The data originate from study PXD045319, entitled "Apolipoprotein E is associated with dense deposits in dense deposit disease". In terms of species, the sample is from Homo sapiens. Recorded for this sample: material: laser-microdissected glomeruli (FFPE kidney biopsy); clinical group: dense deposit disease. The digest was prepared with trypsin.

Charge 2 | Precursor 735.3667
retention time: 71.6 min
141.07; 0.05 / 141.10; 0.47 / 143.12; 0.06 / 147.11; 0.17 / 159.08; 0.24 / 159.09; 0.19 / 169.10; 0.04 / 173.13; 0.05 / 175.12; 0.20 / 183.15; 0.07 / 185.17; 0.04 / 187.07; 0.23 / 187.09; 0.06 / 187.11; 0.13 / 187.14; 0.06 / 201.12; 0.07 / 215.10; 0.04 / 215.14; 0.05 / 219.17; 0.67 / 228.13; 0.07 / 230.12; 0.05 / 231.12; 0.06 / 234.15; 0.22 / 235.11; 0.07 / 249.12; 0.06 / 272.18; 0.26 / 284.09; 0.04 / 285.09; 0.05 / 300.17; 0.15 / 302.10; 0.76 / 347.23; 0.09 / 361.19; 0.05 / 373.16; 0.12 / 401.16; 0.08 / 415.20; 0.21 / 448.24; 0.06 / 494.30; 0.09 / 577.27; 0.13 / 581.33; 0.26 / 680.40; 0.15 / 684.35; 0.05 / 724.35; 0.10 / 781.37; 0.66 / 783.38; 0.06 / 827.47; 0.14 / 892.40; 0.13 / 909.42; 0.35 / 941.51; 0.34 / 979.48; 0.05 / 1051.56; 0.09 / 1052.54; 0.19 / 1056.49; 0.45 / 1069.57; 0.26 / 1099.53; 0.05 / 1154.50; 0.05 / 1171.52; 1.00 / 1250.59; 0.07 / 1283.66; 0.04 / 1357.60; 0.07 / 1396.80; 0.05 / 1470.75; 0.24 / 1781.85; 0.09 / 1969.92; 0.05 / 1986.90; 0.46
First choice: DADVQNFVSFISK (very high, 99%)
Modifications: none
Formula: C66H100N16O22
Theoretical neutral mass: 1468.7198 Da
Precursor error: -0.7 ppm
Share of listed intensity explained: 31%
Backbone bonds with an ion: 11 of 12
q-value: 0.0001
From protein: Enoyl-CoA delta isomerase 1, mitochondrial (ECI1, P42126)
Protein positions: 271-283
Neutral mass: 1468.719 Da
Order taken from the database: D1-A2
Matched peaks:
mz,ion
147.11,y1
234.15,y2
347.23,y3
494.30,y4
581.33,y5
680.40,y6
827.47,y7
941.51,y8
1069.57,y9
1283.66,y11
187.07,b2
302.10,b3
401.16,b4
1051.56,y9-H2O
1052.54,y9-NH3
284.09,b3-H2O
159.08,a2
361.19,internal-NFV
Looks chimeric with: LWDFQGFEC(+57.02)IR [z=2] - y1 175.12, b2 300.17, b3 415.20, y3 448.24, y4 577.27, y5 724.35, y6 781.37, y7 909.42, y8 1056.49, y9 1171.52, y10 1357.60